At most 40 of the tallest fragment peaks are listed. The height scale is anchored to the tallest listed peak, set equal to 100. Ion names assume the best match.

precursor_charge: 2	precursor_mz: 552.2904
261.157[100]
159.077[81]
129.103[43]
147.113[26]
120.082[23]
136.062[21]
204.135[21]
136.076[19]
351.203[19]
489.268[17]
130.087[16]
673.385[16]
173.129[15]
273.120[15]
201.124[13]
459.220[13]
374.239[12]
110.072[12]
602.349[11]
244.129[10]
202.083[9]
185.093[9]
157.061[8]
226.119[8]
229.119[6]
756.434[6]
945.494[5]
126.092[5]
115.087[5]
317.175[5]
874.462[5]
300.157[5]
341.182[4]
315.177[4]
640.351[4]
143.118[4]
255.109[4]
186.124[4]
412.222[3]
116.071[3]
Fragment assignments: y1 +K 147.113; y2 +N 261.157; y3 +I 374.239; y4 +D 489.268; y5 +L 602.349; y6 +A 673.385; y8 +SN 874.462; y9 +A 945.494; b2 +SA 159.077; y1-H2O 129.103; y1-NH3 130.087; y2-NH3 244.129; internal-LD-CO 201.124; internal-SN 202.083; internal-LD 229.119; internal-ASN-H2O 255.109; internal-ASN 273.120; internal-ALD 300.157
Top hit: SAASNALDINK
How sure: almost certain, 99%
Mods: none
Molecular formula: C45H78N14O18
Cleavages seen: 8 of 10
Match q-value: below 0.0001
Protein match: Large ribosomal subunit protein uL22 (rplV, A0A0B7H2S4)
Protein positions: 57-67
Neutral mass: 1102.566 Da

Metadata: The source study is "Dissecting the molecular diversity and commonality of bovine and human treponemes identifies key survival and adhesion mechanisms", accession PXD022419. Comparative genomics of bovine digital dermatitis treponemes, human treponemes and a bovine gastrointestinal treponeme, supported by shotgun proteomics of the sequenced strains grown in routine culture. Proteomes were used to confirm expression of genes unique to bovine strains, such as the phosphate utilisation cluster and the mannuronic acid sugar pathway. Protein cleavage by trypsin. Instrument = Q Exactive.